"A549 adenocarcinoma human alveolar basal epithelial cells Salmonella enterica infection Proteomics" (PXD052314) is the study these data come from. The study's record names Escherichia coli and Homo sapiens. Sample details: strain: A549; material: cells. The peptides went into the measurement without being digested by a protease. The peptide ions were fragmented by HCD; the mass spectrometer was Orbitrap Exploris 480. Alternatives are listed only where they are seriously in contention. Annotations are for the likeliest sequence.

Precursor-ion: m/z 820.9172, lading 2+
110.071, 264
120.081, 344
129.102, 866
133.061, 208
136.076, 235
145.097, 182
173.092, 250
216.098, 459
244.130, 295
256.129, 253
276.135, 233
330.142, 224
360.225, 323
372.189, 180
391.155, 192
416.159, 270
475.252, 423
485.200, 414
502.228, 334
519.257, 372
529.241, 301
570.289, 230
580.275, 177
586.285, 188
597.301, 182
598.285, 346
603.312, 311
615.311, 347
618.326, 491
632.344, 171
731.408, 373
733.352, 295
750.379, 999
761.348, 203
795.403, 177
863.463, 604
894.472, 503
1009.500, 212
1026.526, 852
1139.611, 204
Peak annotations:
y1 +N: 133.061
y3 +KV: 360.225
y4 +D: 475.252
y5 +Q: 603.312
y6 +F: 750.379
y7 +I: 863.463
y8 +Y: 1026.526
y9 +L: 1139.611
b2 +AT: 173.092
b5 +TNN: 502.228
b6 +L: 615.311
y5-NH3: 586.285
y6-NH3: 733.352
y8-NH3: 1009.500
y10-H2O^2+: 618.326
b3-H2O: 256.129
b5-NH3: 485.200
b6-H2O: 597.301
b6-NH3: 598.285
b7-NH3: 761.348
a2: 145.097
internal TN: 216.098
internal DK: 244.130
internal FQ: 276.135
internal TNN: 330.142
internal QDK: 372.189
internal FQDK: 519.257
immonium F: 120.081
immonium Y: 136.076
Likeliest peptide: ATTNNLYIFQDKVN
How sure: 99%
Modifications: none | Molecular formula: C73H113N19O24 | Explained intensity: 74% | Backbone bonds with an ion: 9 of 13 | Protein: Serine/threonine-protein phosphatase 2A 55 kDa regulatory subunit B alpha isoform (PPP2R2A, P63151) | Residues: 434-447 | Species: Homo sapiens | Residues whose order the peaks leave open: A1-T2, T3-N5, K12-V13